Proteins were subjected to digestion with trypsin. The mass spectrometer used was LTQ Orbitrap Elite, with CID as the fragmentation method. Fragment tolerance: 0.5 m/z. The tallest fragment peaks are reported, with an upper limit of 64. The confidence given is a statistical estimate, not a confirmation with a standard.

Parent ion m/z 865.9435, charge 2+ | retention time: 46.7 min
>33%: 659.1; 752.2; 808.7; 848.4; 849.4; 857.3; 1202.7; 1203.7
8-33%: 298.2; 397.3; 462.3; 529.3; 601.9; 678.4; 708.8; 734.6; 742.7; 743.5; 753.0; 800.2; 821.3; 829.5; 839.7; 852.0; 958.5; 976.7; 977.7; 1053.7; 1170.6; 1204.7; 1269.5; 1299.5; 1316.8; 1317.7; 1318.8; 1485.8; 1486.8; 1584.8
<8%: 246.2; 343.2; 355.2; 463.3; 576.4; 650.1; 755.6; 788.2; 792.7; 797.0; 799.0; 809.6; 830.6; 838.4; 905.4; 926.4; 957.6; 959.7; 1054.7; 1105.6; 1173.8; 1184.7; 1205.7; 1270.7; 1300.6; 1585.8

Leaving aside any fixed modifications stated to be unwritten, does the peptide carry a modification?
The answer is no.

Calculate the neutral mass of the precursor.
A neutral mass of 1729.872 Da follows from (m/z − 1.00728) × 2.

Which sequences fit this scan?
1) DLSVNPEKGLSESEVK | very high

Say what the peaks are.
{"y2+": 246.2, "b3-H2O+": 298.2, "b4-H2O+": 397.3, "y4+": 462.3, "b5+": 529.3, "y11++": 601.9, "y12++": 659.1, "y6+": 678.4, "y13++": 708.8, "y14++": 752.2, "b7+": 755.6, "y15++": 808.7, "y8+": 848.4, "y8+ isotope": 849.4, "prec-H2O++": 857.3, "y9-H2O+": 958.5, "y9+": 976.7, "y9+ isotope": 977.7, "b10+": 1053.7, "b10+ isotope": 1054.7, "y10+": 1105.6, "y11-H2O+": 1184.7, "y11+": 1202.7, "y11+ isotope": 1203.7, "y12+": 1316.8, "y12+ isotope": 1317.7, "b14+": 1485.8, "b14+ isotope": 1486.8, "b15+": 1584.8, "b15+ isotope": 1585.8}

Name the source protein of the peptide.
P-type Ca(2+) transporter (BN1095_260025, A0A069A961), residues 24 to 39 (other genes whose proteins hold it: 3).

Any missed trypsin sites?
Uncut after K8; total 1.